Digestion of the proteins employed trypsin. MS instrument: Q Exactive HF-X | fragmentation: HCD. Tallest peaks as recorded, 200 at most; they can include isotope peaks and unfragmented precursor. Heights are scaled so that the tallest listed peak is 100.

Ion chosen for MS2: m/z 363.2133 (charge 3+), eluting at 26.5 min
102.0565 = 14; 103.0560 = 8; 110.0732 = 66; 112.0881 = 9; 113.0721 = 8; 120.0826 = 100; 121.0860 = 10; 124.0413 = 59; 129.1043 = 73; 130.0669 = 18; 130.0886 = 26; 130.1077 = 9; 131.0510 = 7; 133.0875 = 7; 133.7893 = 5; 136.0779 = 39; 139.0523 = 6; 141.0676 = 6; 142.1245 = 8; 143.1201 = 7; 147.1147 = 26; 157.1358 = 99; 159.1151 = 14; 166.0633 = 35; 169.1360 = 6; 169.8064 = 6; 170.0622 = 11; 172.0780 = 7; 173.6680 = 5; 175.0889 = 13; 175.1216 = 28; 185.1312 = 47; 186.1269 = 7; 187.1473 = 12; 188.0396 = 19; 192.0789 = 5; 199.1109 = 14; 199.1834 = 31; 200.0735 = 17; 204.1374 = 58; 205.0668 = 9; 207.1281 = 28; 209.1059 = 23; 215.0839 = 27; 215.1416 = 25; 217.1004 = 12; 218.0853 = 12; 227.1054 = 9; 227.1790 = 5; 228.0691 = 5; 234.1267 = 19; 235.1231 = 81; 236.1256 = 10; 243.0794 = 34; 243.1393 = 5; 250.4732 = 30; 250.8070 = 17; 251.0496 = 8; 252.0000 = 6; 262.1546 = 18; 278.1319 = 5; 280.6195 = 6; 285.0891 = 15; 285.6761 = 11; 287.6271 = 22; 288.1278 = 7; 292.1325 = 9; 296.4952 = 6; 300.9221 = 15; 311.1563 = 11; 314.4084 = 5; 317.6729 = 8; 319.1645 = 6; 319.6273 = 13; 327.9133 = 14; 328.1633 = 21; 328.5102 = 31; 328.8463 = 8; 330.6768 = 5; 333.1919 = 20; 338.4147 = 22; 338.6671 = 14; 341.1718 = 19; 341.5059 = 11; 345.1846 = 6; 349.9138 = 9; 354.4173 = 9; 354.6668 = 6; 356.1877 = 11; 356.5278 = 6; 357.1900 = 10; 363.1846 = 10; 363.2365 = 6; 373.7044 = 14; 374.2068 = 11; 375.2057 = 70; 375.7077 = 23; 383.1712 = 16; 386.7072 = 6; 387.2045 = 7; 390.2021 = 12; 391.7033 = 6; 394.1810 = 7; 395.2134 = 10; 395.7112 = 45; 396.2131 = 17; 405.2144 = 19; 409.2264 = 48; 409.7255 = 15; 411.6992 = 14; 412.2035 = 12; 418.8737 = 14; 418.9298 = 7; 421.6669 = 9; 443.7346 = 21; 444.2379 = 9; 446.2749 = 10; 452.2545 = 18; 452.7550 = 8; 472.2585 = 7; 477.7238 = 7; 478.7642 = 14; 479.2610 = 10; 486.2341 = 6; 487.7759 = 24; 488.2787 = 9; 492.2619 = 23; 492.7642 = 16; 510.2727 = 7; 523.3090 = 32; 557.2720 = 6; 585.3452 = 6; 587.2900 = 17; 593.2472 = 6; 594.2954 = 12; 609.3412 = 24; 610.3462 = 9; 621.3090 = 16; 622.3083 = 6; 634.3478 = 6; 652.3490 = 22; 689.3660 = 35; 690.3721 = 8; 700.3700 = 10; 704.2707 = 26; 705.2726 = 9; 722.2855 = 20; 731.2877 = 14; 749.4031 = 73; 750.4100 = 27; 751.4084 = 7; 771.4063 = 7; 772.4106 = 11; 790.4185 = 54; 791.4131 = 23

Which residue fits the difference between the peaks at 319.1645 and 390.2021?
The interval measures 71.0376 and matches alanine (A), residue mass 71.0371.

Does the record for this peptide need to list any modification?
No, there is none to report.

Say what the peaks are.
129.1043 y1-H2O | 130.0886 y1-NH3 | 130.1077 y1-H2O M+1 | 147.1147 y1 | 157.1358 a2 | 185.1312 b2 | 186.1269 y2-H2O | 204.1374 y2 | 319.1645 y3 | 345.1846 y7++ | 386.7072 y8-H2O++ | 390.2021 y4 | 395.7112 y8++ | 396.2131 y8++ M+1 | 452.2545 y9++ | 452.7550 y9++ M+1 | 478.7642 y10-H2O++ | 487.7759 y10++ | 488.2787 y10++ M+1 | 689.3660 y7 | 690.3721 y7 M+1 | 772.4106 y8-H2O | 790.4185 y8

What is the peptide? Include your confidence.
IALTGNKADGK (high, 99%)

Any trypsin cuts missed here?
The chain stayed uncut after K7, which makes 1.